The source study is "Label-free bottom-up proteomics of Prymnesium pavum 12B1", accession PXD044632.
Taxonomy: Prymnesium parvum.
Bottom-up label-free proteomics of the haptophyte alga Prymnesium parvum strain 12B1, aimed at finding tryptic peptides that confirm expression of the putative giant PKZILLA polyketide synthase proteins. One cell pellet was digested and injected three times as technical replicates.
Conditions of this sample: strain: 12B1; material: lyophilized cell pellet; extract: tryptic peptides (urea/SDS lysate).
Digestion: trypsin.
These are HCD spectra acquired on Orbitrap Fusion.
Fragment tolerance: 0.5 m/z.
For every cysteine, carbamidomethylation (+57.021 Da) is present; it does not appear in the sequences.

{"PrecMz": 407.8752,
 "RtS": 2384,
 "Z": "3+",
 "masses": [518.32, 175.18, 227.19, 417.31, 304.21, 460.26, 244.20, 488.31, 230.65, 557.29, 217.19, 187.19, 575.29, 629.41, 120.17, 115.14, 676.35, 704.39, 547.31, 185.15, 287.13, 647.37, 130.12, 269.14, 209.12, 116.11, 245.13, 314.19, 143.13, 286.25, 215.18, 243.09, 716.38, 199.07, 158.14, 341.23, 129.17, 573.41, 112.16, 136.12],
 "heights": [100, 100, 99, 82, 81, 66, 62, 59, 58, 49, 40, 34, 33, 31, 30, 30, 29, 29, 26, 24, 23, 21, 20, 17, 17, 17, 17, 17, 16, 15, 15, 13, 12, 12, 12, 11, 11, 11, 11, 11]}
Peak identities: 175.18 = y1 | 304.21 = y2 | 417.31 = y3 | 518.32 = y4 | 647.37 = y5 | 244.20 = b2 | 341.23 = b3 | 488.31 = b4 | 575.29 = b5 | 704.39 = b6 | 158.14 = y1-NH3 | 286.25 = y2-H2O | 287.13 = y2-NH3 | 716.38 = y6-H2O | 227.19 = b2-NH3 | 120.17 = immonium F
Top candidate: SRPFSETLER
Confidence: 0.99
Modifications: none; Precursor mass error: -9.1 ppm; Matched intensity: 56%; Cleavages seen: 8 of 9; From protein: F-ATPase gamma subunit (AB1Y20_023323, A0AB34JGA5); Measured neutral mass: 1220.604 Da